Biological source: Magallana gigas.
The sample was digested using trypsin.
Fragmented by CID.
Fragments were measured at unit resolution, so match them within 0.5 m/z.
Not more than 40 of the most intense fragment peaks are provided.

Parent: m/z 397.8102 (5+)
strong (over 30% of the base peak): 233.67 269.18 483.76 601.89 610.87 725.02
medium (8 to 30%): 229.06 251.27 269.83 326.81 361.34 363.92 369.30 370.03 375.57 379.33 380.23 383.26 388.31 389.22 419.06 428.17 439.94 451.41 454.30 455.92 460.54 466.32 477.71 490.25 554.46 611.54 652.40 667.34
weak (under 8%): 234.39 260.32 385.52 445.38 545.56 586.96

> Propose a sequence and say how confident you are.
FETTKYHVTIIDAPGHR
Probability correct: 99%

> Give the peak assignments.
233.67 y4 2+
269.18 y5 2+
326.81 y6 2+
369.30 y3
383.26 y7 2+
385.52 b6 2+
439.94 y8 2+
460.54 y12 3+
466.32 y4
483.76 b12 3+
490.25 y9 2+
545.56 b9-H2O 2+
554.46 b9 2+
601.89 b10-H2O 2+
610.87 b10 2+
652.40 y6
667.34 b11 2+
725.02 b12 2+

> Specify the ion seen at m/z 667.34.
mz=667.34; ion=b11 2+; description=the first 11 residues (FETTKYHVTII), charge 2+

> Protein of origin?
Elongation factor 1-alpha (EF1-alpha, Q75W48), residues 80 to 96 (not unique: other genes encoding it, 8).

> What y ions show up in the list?
y3, y4, y5, y6, y7, y8, y9 and y12.